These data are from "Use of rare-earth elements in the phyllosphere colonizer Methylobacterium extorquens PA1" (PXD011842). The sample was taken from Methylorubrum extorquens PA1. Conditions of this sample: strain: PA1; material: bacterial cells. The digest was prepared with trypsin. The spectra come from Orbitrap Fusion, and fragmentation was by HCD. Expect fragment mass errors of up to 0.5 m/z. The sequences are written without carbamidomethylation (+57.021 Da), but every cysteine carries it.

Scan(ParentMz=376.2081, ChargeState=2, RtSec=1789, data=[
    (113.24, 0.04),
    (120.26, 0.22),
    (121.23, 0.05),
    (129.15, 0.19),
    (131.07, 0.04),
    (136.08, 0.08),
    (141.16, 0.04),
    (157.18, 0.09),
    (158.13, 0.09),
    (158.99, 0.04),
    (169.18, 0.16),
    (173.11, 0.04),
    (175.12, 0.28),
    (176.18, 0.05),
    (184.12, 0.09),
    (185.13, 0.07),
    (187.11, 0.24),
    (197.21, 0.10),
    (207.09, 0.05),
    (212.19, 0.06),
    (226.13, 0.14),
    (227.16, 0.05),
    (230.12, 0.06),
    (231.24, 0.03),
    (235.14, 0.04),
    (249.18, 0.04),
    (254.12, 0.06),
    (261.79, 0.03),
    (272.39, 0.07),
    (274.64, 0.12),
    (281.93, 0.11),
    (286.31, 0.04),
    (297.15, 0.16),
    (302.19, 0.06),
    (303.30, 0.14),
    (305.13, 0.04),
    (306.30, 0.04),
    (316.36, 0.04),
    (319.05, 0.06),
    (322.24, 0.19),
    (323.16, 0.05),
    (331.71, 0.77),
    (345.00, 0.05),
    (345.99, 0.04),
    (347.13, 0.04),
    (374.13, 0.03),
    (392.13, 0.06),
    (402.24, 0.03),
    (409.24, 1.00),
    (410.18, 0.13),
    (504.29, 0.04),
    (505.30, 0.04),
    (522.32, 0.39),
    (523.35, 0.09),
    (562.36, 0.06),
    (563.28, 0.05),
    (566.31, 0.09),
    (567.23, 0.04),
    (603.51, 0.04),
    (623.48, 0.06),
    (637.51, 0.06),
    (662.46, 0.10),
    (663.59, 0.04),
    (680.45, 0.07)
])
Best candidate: AGTLSFR
How sure: 0.99
Calculated mass: 750.4024 Da | Error: -1.1 ppm | Share of listed intensity explained: 53% | Cleavages seen: 6 of 6
Peak annotations:
409.24 → y3+
331.71 → y6-H2O++
522.32 → y4+
175.12 → y1+
322.24 → y2+
129.15 → b2+
410.18 → y3+ 13C
662.46 → y6-H2O+
523.35 → y4+ 13C
157.18 → y1-H2O+
680.45 → y6+
230.12 → b3+
212.19 → b3-H2O+
623.48 → y5+
505.30 → y4-NH3+
663.59 → y6-H2O+ 13C
504.29 → y4-H2O+
402.24 → a5+